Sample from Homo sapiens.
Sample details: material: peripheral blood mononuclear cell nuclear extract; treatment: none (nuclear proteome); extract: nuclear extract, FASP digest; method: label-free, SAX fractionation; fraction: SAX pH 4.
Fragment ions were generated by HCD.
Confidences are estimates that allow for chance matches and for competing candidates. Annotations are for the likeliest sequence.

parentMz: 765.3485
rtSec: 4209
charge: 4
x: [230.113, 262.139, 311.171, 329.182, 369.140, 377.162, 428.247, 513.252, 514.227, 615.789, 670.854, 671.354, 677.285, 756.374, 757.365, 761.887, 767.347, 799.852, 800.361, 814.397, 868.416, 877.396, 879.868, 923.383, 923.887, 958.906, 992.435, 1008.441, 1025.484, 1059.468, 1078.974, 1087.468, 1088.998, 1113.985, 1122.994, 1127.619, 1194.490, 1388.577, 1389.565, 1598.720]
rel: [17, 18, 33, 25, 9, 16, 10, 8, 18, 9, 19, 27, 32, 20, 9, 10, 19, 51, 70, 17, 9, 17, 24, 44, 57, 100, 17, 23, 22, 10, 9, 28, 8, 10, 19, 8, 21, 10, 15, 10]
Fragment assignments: 262.14 (y2 +DK); 377.16 (y3 +D); 514.23 (y4 +H); 677.29 (y5 +Y); 877.40 (y7 +TV); 992.44 (y8 +D); 1194.49 (y10 +SD); 1388.58 (y12 +GH); 1598.72 (y14 +PL); 799.85 (y14++); 879.87 (y15++ +C[Carbamidomethyl]); 923.38 (y16++ +S); 958.91 (y17++ +A); 1008.44 (y18++ +V); 1087.47 (y20++ +GT); 1122.99 (y21++ +A); 329.18 (b3 +VTQ); 428.25 (b4 +V); 814.40 (b7 +EEQ); 1078.97 (y20-NH3++); 1113.99 (y21-H2O++); 311.17 (b3-H2O); 868.42 (b8-NH3); 1025.48 (b10-H2O); 230.11 (internal TQ); 800.36 (y14++ M+1); 923.89 (y16++ M+1)
Candidates, best first:
1. VTQVEEQAGTVASC[Carbamidomethyl]PLGHSDDTVYHDDK | 99%
PTMs: carbamidomethylation on C14; Molecular formula: C127H196N36O50S; Monoisotopic mass: 3057.3622 Da; From protein: Leucine-rich repeat flightless-interacting protein 1 (LRRFIP1, Q32MZ4); Position in protein: 428-455; Neutral mass: 3057.365 Da; Stretches of unproven order: V1-Q3, E5-Q7, G9-T10, P15-L16, G17-H18, S19-D20, T22-V23, D27-K28